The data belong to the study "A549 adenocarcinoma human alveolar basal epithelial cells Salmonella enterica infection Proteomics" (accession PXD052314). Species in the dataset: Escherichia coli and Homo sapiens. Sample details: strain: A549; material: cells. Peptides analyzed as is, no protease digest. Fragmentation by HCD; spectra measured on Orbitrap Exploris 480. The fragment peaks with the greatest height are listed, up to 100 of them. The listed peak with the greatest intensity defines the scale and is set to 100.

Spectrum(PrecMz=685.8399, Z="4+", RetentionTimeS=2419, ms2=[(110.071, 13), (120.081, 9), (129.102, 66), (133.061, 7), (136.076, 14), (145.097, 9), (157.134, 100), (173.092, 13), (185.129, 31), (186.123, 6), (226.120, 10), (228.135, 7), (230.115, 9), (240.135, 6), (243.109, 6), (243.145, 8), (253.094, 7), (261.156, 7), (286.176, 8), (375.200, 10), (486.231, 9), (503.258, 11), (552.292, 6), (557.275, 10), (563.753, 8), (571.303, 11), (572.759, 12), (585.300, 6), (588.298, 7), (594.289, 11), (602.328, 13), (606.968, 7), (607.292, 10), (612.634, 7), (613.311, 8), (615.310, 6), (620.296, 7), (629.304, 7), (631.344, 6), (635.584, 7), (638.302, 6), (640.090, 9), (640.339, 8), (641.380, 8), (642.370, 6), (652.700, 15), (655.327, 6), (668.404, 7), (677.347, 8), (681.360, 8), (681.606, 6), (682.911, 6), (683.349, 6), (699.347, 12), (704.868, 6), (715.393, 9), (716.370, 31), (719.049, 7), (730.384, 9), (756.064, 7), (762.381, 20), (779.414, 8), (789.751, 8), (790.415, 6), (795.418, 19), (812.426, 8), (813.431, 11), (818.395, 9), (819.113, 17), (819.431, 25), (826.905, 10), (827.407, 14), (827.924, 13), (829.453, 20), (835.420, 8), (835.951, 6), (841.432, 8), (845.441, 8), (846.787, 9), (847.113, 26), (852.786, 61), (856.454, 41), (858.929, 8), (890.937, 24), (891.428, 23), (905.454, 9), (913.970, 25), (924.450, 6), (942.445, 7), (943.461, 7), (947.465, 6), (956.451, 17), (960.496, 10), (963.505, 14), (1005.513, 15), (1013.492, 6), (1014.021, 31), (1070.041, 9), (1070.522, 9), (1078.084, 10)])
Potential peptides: {"AVFRGRMSM[+15.9949]KEVDEQMLNVQNKN": "55%", "AVFRGRM[+15.9949]SMKEVDEQMLNVQNKN": "45%"}
These differ only in where the modification sits.
Ion assignments, assuming the first:
133.061  y1
261.156  y2
375.200  y3
503.258  y4
602.328  y5
716.370  y6
829.453  y7
960.496  y8
612.634  y15^3+
655.327  b11^2+
704.868  b12^2+
762.381  b13^2+
826.905  b14^2+
890.937  b15^2+
594.289  b15^3+
956.451  b16^2+
827.407  b21^3+
243.145  y2-18
486.231  y4-17
585.300  y5-17
699.347  y6-17
812.426  y7-17
943.461  y8-17
818.395  b14-17^2+
120.081  imm F